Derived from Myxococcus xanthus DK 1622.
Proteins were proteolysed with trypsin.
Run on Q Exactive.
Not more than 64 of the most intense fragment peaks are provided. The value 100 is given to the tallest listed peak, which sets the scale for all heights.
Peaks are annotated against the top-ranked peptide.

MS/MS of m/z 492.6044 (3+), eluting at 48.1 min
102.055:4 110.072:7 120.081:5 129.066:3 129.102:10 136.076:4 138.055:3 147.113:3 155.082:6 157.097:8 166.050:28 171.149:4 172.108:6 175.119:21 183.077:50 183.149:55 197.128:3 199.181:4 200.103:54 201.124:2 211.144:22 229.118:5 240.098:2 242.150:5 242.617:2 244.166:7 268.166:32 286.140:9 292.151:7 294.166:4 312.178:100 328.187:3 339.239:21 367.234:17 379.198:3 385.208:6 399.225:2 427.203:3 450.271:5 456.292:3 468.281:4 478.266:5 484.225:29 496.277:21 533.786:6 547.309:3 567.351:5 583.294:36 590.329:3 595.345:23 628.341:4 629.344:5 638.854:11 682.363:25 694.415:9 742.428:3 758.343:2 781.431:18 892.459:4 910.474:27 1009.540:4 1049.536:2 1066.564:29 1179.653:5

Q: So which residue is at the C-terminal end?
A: Arginine, i.e. R.

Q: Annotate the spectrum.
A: 175.119 is y1 +R; 312.178 is y2 +H; 427.203 is y3 +D; 484.225 is y4 +G; 242.617 is y4++; 583.294 is y5 +V; 292.151 is y5++; 682.363 is y6 +V; 781.431 is y7 +V; 910.474 is y8 +E; 1009.540 is y9 +V; 1066.564 is y10 +G; 533.786 is y10++; 1179.653 is y11 +L; 590.329 is y11++; 638.854 is y12++ +P; 200.103 is b2 +AQ; 294.166 is y2-H2O; 892.459 is y8-H2O; 1049.536 is y10-NH3; 183.077 is b2-NH3; 172.108 is a2; 129.102 is int GV-CO; 157.097 is int GV; 183.149 is int PL-CO; 201.124 is int VE-CO; 211.144 is int PL; 229.118 is int VE; 268.166 is int PLG; 286.140 is int GVE; 328.187 is int VEV; 367.234 is int PLGV; 385.208 is int GVEV; 399.225 is int LGVE; 496.277 is int PLGVE; 595.345 is int PLGVEV; 102.055 is E immonium; 110.072 is H immonium

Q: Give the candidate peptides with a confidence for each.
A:
#1 AQPLGVEVVVGDHR (0.99)

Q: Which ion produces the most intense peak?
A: mz=312.178; ion=y2; description=the last 2 residues (HR), charge 1+